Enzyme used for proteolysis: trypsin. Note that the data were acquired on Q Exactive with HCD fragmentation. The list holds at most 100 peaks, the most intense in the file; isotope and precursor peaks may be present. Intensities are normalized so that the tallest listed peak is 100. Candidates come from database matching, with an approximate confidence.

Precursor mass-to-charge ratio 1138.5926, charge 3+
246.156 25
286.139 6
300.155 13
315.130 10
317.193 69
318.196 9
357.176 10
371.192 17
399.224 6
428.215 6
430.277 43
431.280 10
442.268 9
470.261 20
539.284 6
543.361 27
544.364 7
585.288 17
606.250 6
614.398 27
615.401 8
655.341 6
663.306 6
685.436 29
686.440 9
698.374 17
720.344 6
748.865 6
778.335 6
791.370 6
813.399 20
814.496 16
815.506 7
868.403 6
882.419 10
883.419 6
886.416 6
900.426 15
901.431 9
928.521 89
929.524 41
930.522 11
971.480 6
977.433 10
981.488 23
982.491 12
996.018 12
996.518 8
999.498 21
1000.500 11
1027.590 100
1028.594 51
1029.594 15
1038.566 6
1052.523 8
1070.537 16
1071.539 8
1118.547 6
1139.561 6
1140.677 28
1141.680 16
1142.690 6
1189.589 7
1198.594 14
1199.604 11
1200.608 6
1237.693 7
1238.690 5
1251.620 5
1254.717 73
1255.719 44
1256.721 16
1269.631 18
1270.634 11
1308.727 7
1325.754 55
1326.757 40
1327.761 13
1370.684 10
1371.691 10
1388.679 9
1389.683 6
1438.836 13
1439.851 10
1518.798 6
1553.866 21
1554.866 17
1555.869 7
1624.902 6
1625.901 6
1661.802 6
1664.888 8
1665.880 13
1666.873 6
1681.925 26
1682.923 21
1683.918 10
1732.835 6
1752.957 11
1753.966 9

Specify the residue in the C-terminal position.
Arginine, written R.

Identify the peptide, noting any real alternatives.
LADAVDLDSVAQATSGFAGADLANLVNEAALLAAR
Estimated probability: 99%
Alternatives: none in contention

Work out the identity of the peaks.
y2 (246.156) | int. DAV (286.139) | b3 (300.155) | int. NEA (315.130) | y3 (317.193) | y3 isotope (318.196) | int. ADAV (357.176) | b4 (371.192) | int. AVDL (399.224) | y4 (430.277) | y4 isotope (431.280) | a5 (442.268) | b5 (470.261) | y5 (543.361) | y5 isotope (544.364) | b6 (585.288) | y6 (614.398) | y6 isotope (615.401) | y7 (685.436) | y7 isotope (686.440) | b7 (698.374) | b8 (813.399) | b9-H2O (882.419) | b9-H2O isotope (883.419) | b9 (900.426) | b9 isotope (901.431) | y9 (928.521) | y9 isotope (929.524) | y9 2nd isotope (930.522) | b10-H2O (981.488) | b10-H2O isotope (982.491) | b10 (999.498) | b10 isotope (1000.500) | y10 (1027.590) | y10 isotope (1028.594) | y10 2nd isotope (1029.594) | b11-H2O (1052.523) | b11 (1070.537) | b11 isotope (1071.539) | y11 (1140.677) | y11 isotope (1141.680) | y11 2nd isotope (1142.690) | b12 (1198.594) | b12 isotope (1199.604) | b12 2nd isotope (1200.608) | y12-NH3 (1237.693) | y12-NH3 isotope (1238.690) | b13-H2O (1251.620) | y12 (1254.717) | y12 isotope (1255.719) | y12 2nd isotope (1256.721) | b13 (1269.631) | b13 isotope (1270.634) | y13-NH3 (1308.727) | y13 (1325.754) | y13 isotope (1326.757) | y13 2nd isotope (1327.761) | b14 (1370.684) | b14 isotope (1371.691) | y14 (1438.836) | y14 isotope (1439.851) | y15 (1553.866) | y15 isotope (1554.866) | y15 2nd isotope (1555.869) | y16 (1624.902) | y16 isotope (1625.901) | b17 (1661.802) | y17-NH3 (1664.888) | y17-NH3 isotope (1665.880) | y17-NH3 2nd isotope (1666.873) | y17 (1681.925) | y17 isotope (1682.923) | y17 2nd isotope (1683.918) | b18 (1732.835) | y18 (1752.957) | y18 isotope (1753.966)

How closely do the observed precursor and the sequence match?
Using the theoretical m/z of 1138.5898, one obtains an error of +2.5 ppm.

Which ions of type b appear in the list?
b3, b4, b5, b6, b7, b8, b9, b10, b11, b12, b13, b14, b17 and b18.

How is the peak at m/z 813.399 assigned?
That's b8 at m/z 813.399, in other words the first 8 residues (LADAVDLD), charge 1+.

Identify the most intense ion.
What appears at m/z 1027.590 is y10, namely the last 10 residues (VNEAALLAAR), charge 1+.